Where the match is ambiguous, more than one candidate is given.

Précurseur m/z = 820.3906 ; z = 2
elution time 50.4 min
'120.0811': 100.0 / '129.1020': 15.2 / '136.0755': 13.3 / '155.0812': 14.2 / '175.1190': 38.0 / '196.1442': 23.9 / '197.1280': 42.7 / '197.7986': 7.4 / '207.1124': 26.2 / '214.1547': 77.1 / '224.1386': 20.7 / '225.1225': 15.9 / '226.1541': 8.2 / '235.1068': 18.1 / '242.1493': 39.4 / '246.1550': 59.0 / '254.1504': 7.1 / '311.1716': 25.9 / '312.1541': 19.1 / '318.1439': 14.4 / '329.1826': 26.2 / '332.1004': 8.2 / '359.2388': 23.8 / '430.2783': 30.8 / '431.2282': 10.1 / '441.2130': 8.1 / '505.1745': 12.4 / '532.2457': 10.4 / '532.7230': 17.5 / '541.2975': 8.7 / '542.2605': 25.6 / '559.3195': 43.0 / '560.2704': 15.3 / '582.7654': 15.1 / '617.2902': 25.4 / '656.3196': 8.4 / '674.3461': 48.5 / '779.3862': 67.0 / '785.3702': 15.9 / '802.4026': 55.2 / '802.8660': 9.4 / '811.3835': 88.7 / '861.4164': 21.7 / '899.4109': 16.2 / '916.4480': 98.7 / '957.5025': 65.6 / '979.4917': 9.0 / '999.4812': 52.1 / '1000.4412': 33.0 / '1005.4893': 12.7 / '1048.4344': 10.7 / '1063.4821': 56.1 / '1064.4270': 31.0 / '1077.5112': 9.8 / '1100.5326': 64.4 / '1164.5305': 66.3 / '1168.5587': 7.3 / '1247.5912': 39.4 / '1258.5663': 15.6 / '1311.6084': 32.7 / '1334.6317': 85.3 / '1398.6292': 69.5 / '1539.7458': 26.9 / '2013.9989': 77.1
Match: QLSFTM(+15.99)NQDEAIAR (99%)
Mods: oxidation on M6
Monoisotopic mass: 1638.7672 Da
Mass error: -0.3 ppm
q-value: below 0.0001
Protein: Heat shock protein Hsp88 (SMACR_01721, A0A8S8ZYJ1)
Residues the ladder does not order: Q1-L2
Fragment annotation: [(120.0811, "immonium F"), (916.4480, "y8"), (811.3835, "p-H2O++"), (1334.6317, "y12-CH4SO"), (214.1547, "a2"), (1398.6292, "y12"), (1164.5305, "y10"), (1100.5326, "y10-CH4SO"), (246.1550, "y2"), (1063.4821, "y9"), (802.4026, "y7"), (999.4812, "y9-CH4SO"), (674.3461, "y6"), (559.3195, "y5"), (242.1493, "b2"), (175.1190, "y1"), (1311.6084, "y11"), (1064.4270, "b9-NH3"), (430.2783, "y4"), (207.1124, "internal-SF-CO"), (329.1826, "b3"), (311.1716, "b3-H2O"), (359.2388, "y3"), (224.1386, "b2-H2O"), (312.1541, "b3-NH3"), (235.1068, "internal-SF"), (785.3702, "y7-NH3"), (225.1225, "b2-NH3"), (560.2704, "b5-NH3"), (582.7654, "y10++"), (505.1745, "internal-M(+15.99)NQD"), (532.2457, "y9++")]

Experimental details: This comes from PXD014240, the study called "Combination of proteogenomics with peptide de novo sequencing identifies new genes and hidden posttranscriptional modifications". Taxonomy: Sordaria macrospora. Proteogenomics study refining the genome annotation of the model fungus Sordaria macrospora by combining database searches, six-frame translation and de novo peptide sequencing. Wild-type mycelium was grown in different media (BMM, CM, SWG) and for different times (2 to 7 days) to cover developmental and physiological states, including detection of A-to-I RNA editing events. Experimental condition: strain: R19027 (wild type); genotype: wild type; genome: PRJNA391581; material: mycelium; time: 7 days; medium: BMM liquid medium; method: trypsin digestion, pH 8. Digested with trypsin.